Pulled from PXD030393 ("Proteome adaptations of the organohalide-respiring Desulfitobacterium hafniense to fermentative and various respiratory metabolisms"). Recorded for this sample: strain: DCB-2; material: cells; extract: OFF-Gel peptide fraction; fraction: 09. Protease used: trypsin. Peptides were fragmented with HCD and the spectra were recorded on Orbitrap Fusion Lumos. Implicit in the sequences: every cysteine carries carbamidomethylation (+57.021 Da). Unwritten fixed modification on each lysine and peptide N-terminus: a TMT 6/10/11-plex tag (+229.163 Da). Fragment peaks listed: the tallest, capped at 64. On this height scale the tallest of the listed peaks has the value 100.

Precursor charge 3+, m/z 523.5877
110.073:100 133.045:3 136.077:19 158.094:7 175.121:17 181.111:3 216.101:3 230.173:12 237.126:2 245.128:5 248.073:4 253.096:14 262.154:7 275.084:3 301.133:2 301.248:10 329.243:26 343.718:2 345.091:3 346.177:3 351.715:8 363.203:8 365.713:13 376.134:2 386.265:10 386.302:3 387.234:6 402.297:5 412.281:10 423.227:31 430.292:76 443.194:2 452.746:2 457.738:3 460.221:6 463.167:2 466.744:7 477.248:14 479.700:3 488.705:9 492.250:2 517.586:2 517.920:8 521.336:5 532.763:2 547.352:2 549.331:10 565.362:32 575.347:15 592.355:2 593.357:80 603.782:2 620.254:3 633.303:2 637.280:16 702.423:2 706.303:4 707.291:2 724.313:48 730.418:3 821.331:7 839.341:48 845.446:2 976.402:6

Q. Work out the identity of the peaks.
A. 175.121 y1 +R; 262.154 y2 +S; 363.203 y3 +T; 477.248 y4 +N; 637.280 y5 +C; 724.313 y6 +S; 839.341 y7 +D; 976.402 y8 +H; 488.705 y8++; 329.243 b1 +V; 430.292 b2 +T; 593.357 b3 +Y; 730.418 b4 +H; 365.713 b4++; 845.446 b5 +D; 423.227 b5++; 466.744 b6++ +S; 603.782 b8++ +CN; 158.094 y1-NH3; 245.128 y2-NH3; 346.177 y3-NH3; 460.221 y4-NH3; 620.254 y5-NH3; 706.303 y6-H2O; 707.291 y6-NH3; 821.331 y7-H2O; 479.700 y8-H2O++; 412.281 b2-H2O; 575.347 b3-H2O; 457.738 b6-H2O++; 301.248 a1; 402.297 a2; 565.362 a3; 702.423 a4; 517.586 precursor-H2O+++; 216.101 int. NT; 248.073 int. SC; 253.096 int. HD; 275.084 int. CN; 301.133 int. YH; 376.134 int. CNT; 463.167 int. SCNT; 110.073 imm H; 133.045 imm C(cam); 136.077 imm Y; 230.173 intact tag

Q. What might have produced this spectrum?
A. VTYHDSCNTSR (prob. 99%)

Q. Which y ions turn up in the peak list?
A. y1, y2, y3, y4, y5, y6, y7 and y8.

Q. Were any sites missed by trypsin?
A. No, none.